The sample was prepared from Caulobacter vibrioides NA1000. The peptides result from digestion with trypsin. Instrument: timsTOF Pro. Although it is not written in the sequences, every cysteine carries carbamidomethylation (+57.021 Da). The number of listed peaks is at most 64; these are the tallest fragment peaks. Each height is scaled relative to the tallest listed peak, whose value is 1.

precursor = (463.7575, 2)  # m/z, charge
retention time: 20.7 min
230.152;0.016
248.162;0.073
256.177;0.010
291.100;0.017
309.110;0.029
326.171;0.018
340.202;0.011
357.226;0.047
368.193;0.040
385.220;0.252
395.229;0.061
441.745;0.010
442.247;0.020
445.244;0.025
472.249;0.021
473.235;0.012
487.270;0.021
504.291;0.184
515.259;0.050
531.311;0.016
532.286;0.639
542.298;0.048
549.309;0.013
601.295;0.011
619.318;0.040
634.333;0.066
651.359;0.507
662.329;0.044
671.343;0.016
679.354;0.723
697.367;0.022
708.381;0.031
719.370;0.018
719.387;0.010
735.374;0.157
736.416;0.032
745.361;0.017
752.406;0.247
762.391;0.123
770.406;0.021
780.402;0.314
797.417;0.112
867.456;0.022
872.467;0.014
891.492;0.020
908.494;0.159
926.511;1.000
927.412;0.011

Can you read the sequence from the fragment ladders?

A neutral mass of 925.500 Da follows from the precursor at m/z 463.7575 with charge 2+.

y ladder (C-terminus first), start = water + proton (19.018):
y2 248.162: +229.144 = possibly K + T (order not shown)
y3 395.229: +147.067 = F
y4 542.298: +147.069 = F
y5 671.343: +129.045 = E
y6 770.406: +99.063 = V
From the last y ion up to MH+: 156.10 = R

The b ladder begins at 1.007 (a proton) and is read from the N-terminus:
b2 256.177: +255.170 = possibly R + V (order not shown)
b3 385.220: +129.043 = E
b4 532.286: +147.066 = F
b5 679.354: +147.068 = F
b6 780.402: +101.048 = T
MH+ less water exceeds the last b ion by 128.10, corresponding to K

The match is RVEFFTK (calculated mass 925.502 Da).

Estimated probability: 99%
Fragment ions: 230.152 [y2-H2O], 248.162 [y2], 256.177 [b2], 357.226 [a3], 368.193 [b3-NH3], 385.220 [b3], 395.229 [y3], 504.291 [a4], 515.259 [b4-NH3], 532.286 [b4], 542.298 [y4], 651.359 [a5], 662.329 [b5-NH3], 671.343 [y5], 679.354 [b5], 752.406 [y6-H2O], 762.391 [b6-H2O], 770.406 [y6], 780.402 [b6], 926.511 [p]